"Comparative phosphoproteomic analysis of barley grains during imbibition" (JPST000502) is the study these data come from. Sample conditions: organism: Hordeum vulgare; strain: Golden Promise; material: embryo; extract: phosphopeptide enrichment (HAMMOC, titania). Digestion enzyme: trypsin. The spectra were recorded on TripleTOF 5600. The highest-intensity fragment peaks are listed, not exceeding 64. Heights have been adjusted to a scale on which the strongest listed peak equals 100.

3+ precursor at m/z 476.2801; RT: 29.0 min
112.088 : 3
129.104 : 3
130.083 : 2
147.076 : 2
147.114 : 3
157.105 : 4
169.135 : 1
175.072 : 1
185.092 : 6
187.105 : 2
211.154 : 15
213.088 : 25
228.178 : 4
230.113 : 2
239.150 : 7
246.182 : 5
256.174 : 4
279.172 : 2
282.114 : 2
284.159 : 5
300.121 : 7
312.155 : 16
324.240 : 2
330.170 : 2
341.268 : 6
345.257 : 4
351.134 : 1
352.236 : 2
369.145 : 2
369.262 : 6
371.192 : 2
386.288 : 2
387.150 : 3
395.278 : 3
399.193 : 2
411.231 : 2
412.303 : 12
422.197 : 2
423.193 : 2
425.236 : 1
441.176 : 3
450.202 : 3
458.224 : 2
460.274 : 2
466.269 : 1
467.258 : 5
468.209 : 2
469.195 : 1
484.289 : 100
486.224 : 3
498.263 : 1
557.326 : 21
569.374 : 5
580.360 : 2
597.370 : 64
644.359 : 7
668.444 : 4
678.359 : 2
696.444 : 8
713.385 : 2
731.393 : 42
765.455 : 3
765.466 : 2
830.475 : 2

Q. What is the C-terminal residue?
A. Lysine, written K.

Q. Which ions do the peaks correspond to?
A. y1 = 147.114 | y2 = 246.182 | y4 = 460.274 | y5 = 557.326 | y5^2 = 279.172 | y6 = 644.359 | y7 = 731.393 | y8 = 830.475 | b2 = 256.174 | b3 = 369.262 | b4 = 484.289 | b5 = 597.370 | b6 = 696.444 | y1-18 = 129.104 | y7-18 = 713.385 | b2-17 = 239.150 | b3-17 = 352.236 | b4-18 = 466.269 | b4-17 = 467.258 | b7-18 = 765.466 | a2 = 228.178 | a3 = 341.268 | a6 = 668.444 | int SS-28 = 147.076 | int SS = 175.072 | int SP = 185.092 | int PD = 213.088 | int SPD = 300.121 | int PDV = 312.155 | int VSSP = 371.192 | int SSPD = 387.150 | immonium R-17 = 112.088

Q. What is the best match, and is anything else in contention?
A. RVIDLVSSPDVVK, 99%

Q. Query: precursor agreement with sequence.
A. Theory gives m/z 476.2803; the error is then -0.5 ppm.

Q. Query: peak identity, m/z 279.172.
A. The ion at m/z 279.172 is y5^2, corresponding to the last 5 residues (PDVVK), charge 2+.